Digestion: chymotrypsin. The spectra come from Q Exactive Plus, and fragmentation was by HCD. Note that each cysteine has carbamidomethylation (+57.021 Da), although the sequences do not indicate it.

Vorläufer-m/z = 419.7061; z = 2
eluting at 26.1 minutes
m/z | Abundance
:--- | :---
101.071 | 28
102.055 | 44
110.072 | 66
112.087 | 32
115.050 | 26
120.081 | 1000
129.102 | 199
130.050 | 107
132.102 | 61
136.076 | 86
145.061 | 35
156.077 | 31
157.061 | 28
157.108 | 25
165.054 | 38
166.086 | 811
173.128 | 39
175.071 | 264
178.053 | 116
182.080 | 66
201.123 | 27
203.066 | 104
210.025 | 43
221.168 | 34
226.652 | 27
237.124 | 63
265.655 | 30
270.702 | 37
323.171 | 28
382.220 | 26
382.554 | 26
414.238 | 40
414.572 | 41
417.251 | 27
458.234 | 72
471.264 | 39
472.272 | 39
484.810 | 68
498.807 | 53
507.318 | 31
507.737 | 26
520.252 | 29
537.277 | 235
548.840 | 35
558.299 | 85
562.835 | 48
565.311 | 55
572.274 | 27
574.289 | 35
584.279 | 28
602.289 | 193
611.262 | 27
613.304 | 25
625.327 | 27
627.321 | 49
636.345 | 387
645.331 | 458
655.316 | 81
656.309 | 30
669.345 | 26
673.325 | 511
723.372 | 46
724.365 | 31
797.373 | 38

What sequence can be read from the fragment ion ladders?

Precursor (2+) at m/z 419.7061: neutral mass 837.398 Da.

y series | from C-terminus | start H2O + H+ (19.018):
y1 166.086: +147.068 = F
y2 237.124: +71.038 = A
y? 537.277: +300.153 = residues not identified by this step
y? 636.345: +99.068 = V
y? 723.372: +87.027 = S
From the final y ion to the full peptide (MH+): 115.03 = D

From the N-terminus, the b series, with one proton (1.007) as its origin:
b2 203.066: +202.059 = tentatively A + M, or D + S, order unknown
b4 458.234: +255.168 = tentatively R + V, order unknown
b6 602.289: +144.055 = tentatively G + S, order unknown
b7 673.325: +71.036 = A
Difference between MH+ less water and the last b ion: 147.07 = F

Across the two ladders, b 458.234 to the complement of y 537.277: 156.10 = R

That gives DSVR[144.055]AF; these steps do not settle the rest.

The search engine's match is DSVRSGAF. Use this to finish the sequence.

SG accounts for the 144.055 gap (calc. 144.053).
Calculated mass 837.398 Da; observed 837.398 Da.

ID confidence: 99%
Interpreted peaks:
  112.087 R-NH3 immonium
  120.081 F immonium
  145.061 int. SG
  166.086 y1
  175.071 a2
  203.066 b2
  237.124 y2
  458.234 b4
  520.252 y5-NH3
  537.277 y5
  574.289 a6
  584.279 b6-H2O
  602.289 b6
  636.345 y6
  645.331 a7
  655.316 b7-H2O
  673.325 b7
  723.372 y7